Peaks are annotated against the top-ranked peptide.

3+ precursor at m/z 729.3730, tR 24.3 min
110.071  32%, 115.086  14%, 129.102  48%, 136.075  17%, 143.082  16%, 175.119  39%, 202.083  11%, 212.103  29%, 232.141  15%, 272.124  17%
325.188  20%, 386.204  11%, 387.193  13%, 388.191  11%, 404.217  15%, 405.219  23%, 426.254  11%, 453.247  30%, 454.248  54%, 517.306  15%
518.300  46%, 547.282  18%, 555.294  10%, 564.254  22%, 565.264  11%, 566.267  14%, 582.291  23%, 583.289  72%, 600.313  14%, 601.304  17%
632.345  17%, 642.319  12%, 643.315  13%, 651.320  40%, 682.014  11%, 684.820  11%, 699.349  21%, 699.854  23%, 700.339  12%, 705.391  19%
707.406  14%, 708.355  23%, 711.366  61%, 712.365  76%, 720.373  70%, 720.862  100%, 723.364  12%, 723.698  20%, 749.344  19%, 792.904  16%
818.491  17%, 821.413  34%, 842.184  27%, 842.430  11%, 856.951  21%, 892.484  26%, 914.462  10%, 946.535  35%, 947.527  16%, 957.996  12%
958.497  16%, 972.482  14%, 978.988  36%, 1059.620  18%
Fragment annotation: y1 (175.119) | y6 (705.391) | y8 (946.535) | y9 (1059.620) | y14++ (792.904) | y15++ (856.951) | y16++ (892.484) | y17++ (957.996) | y18+++ (682.014) | b2 (143.082) | b3 (272.124) | b11++ (564.254) | b13++ (684.820) | a2 (115.086) | p-H2O+++ (723.364) | p-NH3+++ (723.698) | internal KEAG (386.204) | imm H (110.071) | y17++ iso1 (958.497)
Peptide call: AAEMAKEAGMHLQINTTITR (99%)
Molecular formula: C91H156N28O30S2
Mass error: -0.5 ppm
Explained intensity: 23%
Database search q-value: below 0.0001
Protein: Radical SAM domain protein (Amuc_0792, B2UQ91)
Species: Akkermansia muciniphila

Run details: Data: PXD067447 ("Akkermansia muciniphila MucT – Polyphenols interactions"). Organism(s): Akkermansia muciniphila ATCC BAA-835. Sample conditions: strain: MucT (ATCC BAA-835); material: cells; medium: basal medium; treatment: vehicle control; time: 21 h. Digestion enzyme: trypsin. Precursors were fragmented using HCD; instrument: Orbitrap Exploris 480.